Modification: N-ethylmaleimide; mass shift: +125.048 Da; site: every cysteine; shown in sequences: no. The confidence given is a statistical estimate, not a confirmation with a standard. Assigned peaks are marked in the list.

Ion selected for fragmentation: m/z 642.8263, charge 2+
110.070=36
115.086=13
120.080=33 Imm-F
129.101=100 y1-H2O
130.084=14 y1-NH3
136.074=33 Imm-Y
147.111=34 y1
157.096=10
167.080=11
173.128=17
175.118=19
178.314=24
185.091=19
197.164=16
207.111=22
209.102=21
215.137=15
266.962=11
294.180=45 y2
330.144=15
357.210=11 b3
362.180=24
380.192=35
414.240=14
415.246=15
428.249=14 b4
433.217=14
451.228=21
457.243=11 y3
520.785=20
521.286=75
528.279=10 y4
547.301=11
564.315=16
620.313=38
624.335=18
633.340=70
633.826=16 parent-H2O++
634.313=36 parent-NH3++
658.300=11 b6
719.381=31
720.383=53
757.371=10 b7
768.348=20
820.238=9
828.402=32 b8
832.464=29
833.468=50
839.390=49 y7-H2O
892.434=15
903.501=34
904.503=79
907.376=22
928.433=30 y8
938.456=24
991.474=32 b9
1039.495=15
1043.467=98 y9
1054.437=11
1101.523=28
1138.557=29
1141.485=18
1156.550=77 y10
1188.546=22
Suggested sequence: KLDADDVAYFK
Reliability: secure, 99%
Chemical formula: C59H89N13O19
Theoretical neutral mass: 1283.6398 Da
Precursor error: -1.3 ppm
Intensity explained: 39%
Bond coverage: 9 of 10
Measured neutral mass: 1283.638 Da
Stretches of unproven order: none

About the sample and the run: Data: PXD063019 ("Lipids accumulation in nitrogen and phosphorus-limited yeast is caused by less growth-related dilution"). Species listed for the study: Yarrowia lipolytica and Rhodotorula toruloides. Recorded for this sample: strain: IFO0880; material: cells; method: label-free data-dependent acquisition, Orbitrap Fusion Lumos. Proteolysis: trypsin. The spectra were recorded with HCD fragmentation.